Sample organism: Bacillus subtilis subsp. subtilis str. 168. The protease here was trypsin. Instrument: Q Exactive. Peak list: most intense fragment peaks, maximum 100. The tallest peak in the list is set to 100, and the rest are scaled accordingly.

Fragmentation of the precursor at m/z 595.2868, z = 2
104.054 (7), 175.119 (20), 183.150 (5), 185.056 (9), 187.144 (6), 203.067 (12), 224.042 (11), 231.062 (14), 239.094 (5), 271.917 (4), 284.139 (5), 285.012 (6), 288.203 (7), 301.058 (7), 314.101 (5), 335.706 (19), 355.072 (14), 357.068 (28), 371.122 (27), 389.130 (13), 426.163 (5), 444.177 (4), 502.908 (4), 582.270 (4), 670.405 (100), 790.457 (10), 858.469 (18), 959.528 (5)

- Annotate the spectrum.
  y5 at 670.405 | b4-H2O at 371.122 | y1 at 175.119 | y5^2+ at 335.706 | y7 at 858.469 | b2 at 231.062 | b4 at 389.130 | a2 at 203.067 | immonium M at 104.054 | y2 at 288.203 | b3-H2O at 314.101 | internal-PW at 284.139

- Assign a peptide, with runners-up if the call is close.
  DDTGMPWVLR (0.99)

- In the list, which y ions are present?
  y1, y2, y5 and y7.